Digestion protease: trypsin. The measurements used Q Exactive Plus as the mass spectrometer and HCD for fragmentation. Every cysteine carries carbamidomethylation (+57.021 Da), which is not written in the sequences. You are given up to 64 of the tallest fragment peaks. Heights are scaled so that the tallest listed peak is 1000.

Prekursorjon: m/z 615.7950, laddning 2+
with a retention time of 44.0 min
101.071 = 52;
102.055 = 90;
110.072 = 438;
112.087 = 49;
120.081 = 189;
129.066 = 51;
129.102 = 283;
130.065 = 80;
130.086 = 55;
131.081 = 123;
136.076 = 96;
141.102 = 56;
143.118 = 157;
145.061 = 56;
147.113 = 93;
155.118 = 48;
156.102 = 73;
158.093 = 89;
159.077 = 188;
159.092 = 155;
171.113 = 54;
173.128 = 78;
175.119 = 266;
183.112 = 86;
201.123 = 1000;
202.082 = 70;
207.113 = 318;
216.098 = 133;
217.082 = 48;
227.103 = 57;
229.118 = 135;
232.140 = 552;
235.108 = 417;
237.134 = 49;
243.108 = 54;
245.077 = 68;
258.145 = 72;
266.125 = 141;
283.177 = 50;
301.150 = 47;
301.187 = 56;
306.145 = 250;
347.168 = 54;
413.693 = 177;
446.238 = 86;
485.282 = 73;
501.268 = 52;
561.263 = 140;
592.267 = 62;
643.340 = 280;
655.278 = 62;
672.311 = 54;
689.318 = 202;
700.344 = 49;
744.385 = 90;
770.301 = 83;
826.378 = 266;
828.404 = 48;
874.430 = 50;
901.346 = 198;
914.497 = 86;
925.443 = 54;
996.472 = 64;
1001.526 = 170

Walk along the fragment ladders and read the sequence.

Precursor: m/z 615.7950; charge: 2+; neutral mass: 1229.575 Da.

y ladder as read from the C-terminus, with water plus a proton (19.018) as the base:
y1 175.119: +156.101 = R
y2 232.140: +57.021 = G
y3 347.168: +115.028 = D
y4 446.238: +99.070 = V
y5 561.263: +115.025 = D
y6 689.318: +128.055 = Q
y7 826.378: +137.060 = H
y8 925.443: +99.065 = V
Delta mass, final y ion to intact peptide (MH+): 305.14 = a stretch of undetermined residues

b ions in order from the N-terminus, measured from a proton (1.007):
b2 235.108: +234.101 = possibly A + Y, or F + S, or H + P
b3 306.145: +71.037 = A

From these steps alone: <234.101>AVHQDVDGR.

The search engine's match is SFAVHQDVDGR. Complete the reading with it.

234.101 Da is SF, whose residues add up to 234.100.
Its calculated mass is 1229.579 Da, and the precursor gives 1229.575.

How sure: confident, 99%
Peak identities: y1 = 175.119 | y2 = 232.140 | y3 = 347.168 | y4 = 446.238 | y5 = 561.263 | y6 = 689.318 | y7 = 826.378 | y7(2+) = 413.693 | y8 = 925.443 | b2 = 235.108 | b3 = 306.145 | y1-NH3 = 158.093 | a2 = 207.113 | AV-CO internal = 143.118 | AV internal = 171.113 | VH internal = 237.134 | HQ internal = 266.125 | imm. Q = 101.071 | imm. H = 110.072 | imm. R-NH3 = 112.087 | imm. F = 120.081